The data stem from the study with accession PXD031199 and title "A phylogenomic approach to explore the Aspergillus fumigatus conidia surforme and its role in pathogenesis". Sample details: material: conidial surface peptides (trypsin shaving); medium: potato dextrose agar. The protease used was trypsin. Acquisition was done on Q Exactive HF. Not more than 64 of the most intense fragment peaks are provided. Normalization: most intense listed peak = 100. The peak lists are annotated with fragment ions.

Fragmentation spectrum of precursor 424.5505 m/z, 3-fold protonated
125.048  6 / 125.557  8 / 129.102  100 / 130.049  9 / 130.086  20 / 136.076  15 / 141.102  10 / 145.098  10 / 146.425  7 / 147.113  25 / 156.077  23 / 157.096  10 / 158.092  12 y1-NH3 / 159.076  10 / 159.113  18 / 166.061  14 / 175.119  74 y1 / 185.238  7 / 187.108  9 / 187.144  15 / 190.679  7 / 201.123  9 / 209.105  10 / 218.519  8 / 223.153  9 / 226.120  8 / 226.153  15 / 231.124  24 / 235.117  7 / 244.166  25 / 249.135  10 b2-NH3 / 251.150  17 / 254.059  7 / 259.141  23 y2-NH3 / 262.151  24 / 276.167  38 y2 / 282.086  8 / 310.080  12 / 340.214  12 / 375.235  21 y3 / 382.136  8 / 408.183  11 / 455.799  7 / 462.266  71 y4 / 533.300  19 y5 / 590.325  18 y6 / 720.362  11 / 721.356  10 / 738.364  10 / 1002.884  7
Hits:
#1 KHAEESGASVTR, 99%
PTMs: none
Calculated mass: 1270.6266 Da
Mass error: +2.4 ppm
Share of listed intensity explained: 33%
Bond coverage: 6 of 11
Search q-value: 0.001
Order not shown by the fragments: K1-S6